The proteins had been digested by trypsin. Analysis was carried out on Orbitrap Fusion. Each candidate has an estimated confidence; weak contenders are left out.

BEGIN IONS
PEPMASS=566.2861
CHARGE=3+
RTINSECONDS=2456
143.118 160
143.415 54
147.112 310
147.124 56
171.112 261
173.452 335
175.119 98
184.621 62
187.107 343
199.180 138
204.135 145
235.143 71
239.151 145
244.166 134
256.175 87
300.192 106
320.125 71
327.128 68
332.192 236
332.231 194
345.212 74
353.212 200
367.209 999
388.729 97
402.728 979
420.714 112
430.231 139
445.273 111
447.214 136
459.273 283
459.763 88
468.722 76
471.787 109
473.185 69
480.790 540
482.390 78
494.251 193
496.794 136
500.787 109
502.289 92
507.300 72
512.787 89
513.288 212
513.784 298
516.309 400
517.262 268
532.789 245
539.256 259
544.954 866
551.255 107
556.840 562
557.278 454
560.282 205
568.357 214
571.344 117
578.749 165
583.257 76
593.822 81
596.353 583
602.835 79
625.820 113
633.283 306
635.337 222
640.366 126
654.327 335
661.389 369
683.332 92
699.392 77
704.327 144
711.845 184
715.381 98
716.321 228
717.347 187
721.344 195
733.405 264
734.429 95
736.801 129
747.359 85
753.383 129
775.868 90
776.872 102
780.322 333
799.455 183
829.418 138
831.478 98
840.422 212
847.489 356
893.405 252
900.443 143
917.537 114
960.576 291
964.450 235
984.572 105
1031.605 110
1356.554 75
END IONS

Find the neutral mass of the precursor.
1695.836 Da, the result of (m/z minus 1.00728) times 3.

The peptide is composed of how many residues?
Length: 17 residues.

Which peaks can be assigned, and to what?
m/z 147.112: y1 +K
m/z 204.135: y2 +G
m/z 332.192: y4 +GA
m/z 447.214: y5 +N[+0.9840]
m/z 633.283: y7 +GE
m/z 780.322: y8 +M[+15.9949]
m/z 893.405: y9 +L
m/z 964.450: y10 +A
m/z 551.255: y11²⁺ +H
m/z 721.344: y15²⁺
m/z 256.175: b2 +VR
m/z 596.353: b6
m/z 733.405: b7 +H
m/z 367.209: b7²⁺
m/z 402.728: b8²⁺ +A
m/z 917.537: b9 +L
m/z 459.273: b9²⁺
m/z 532.789: b10²⁺ +M[+15.9949]
m/z 625.820: b12²⁺ +GE
m/z 683.332: b13²⁺ +N[+0.9840]
m/z 711.845: b14²⁺ +G
m/z 747.359: b15²⁺ +A
m/z 775.868: b16²⁺ +G
m/z 187.107: y2-NH3
m/z 716.321: y8-CH4SO
m/z 900.443: y10-CH4SO
m/z 239.151: b2-NH3
m/z 568.357: a6
m/z 544.954: p-CH4SO³⁺
m/z 560.282: p-H2O³⁺

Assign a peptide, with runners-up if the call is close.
{"VRPGSVHALM[+15.9949]GEN[+0.9840]GAGK": "99%"}

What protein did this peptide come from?
Ribose/galactose/methyl galactoside import ATP-binding protein (CLOSTASPAR_03034, C0D197, [Clostridium] asparagiforme), residues 34 to 50.